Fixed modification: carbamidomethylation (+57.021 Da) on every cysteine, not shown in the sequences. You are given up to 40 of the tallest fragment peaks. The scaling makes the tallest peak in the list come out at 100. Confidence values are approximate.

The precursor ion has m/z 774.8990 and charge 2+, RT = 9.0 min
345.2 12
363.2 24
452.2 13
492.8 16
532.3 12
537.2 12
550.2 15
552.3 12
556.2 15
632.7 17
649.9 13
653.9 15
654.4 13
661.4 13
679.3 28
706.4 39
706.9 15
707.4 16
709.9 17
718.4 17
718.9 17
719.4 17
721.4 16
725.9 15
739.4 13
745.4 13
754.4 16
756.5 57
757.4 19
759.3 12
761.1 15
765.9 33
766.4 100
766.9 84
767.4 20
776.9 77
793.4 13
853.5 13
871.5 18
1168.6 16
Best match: HNEAQVNPERKNL
Posterior probability: 90%
Modified residues: none; Formula: C64H105N23O22; Calculated monoisotopic mass: 1547.7805 Da; Error: +1.9 ppm; Matched intensity: 32%; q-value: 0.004; Stretches of unproven order: N2-E3, Q5-V6, P8-L13
Ion assignments: 756.5 -> y6, 1168.6 -> y10, 706.4 -> y12(2+), 452.2 -> b4, 679.3 -> b6, 793.4 -> b7, 739.4 -> y6-17, 853.5 -> y7-17, 363.2 -> b3-18, 661.4 -> b6-18, 552.3 -> a5, 765.9 -> precursor-18(2+), 757.4 -> y6+i

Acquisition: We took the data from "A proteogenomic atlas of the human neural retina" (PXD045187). Organism: Homo sapiens. The sample: material: neural retina; clinical group: healthy (no visual impairment). Peptides were produced with chymotrypsin as the protease. Instrument: timsTOF Pro 2. Fragments were measured at unit resolution, so match them within 0.5 m/z.